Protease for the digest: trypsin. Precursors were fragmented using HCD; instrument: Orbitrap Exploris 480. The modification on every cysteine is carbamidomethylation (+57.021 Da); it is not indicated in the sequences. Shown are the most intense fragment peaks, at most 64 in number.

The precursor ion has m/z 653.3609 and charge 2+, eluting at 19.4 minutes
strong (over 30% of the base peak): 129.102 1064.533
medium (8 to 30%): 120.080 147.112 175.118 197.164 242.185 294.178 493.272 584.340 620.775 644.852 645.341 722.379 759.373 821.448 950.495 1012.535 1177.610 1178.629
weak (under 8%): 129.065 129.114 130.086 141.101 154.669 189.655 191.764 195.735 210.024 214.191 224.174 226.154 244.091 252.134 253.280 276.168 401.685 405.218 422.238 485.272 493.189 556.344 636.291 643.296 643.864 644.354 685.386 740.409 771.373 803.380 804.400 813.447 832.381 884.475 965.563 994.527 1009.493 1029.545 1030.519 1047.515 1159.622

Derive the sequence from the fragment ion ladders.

Converting the precursor at m/z 653.3609 (2+) to neutral mass gives 1304.707 Da.

y series, C-terminal residue first, counted from water plus a proton (19.018):
y1 147.112: +128.094 = K
y2 294.178: +147.066 = F
y3 422.238: +128.060 = Q
y4 493.272: +71.034 = A
y6 722.379: +229.107 = a gap (could be Q + T, in either order)
y7 821.448: +99.069 = V
y8 950.495: +129.047 = E
y9 1064.533: +114.038 = N
y10 1177.610: +113.077 = L/I
What is left from the last y ion to MH+: 128.10 = K

From a start of one proton (1.007), the b ions read from the N-terminal end:
b2 242.185: +241.178 = a gap (could be K + L/I, in either order)
b4 485.272: +243.087 = a gap (could be D + Q, or E + N, or G + W, in either order)
b5 584.340: +99.068 = V
b6 685.386: +101.046 = T
b7 813.447: +128.061 = Q
b8 884.475: +71.028 = A
b9 1012.535: +128.060 = Q
b10 1159.622: +147.087 = F
Subtract the last b ion from the whole peptide (MH+, less water): 128.08 = K

Sequence matched: KINEVTQAQFK (theoretical mass 1304.709 Da). Caveat: nothing in these steps tells L from I.

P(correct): 99%
Assignments: {"y1-H2O+": 129.102, "y9+": 1064.533, "y6+": 722.379, "y10+": 1177.610, "y1+": 147.112, "y2+": 294.178, "imm. F": 120.080, "precursor-NH3++": 644.852, "b9+": 1012.535, "y7+": 821.448, "y4+": 493.272, "y8+": 950.495, "b2+": 242.185, "b5+": 584.340, "b8+": 884.475, "b7+": 813.447, "y3+": 422.238, "a2+": 214.191, "precursor-H2O++": 644.354, "y1-NH3+": 130.086, "int NE": 244.091, "y9-NH3+": 1047.515, "b4+": 485.272, "a5+": 556.344, "y3-NH3+": 405.218, "b2-H2O+": 224.174, "y2-H2O+": 276.168, "b6+": 685.386, "b10+": 1159.622, "b9-H2O+": 994.527}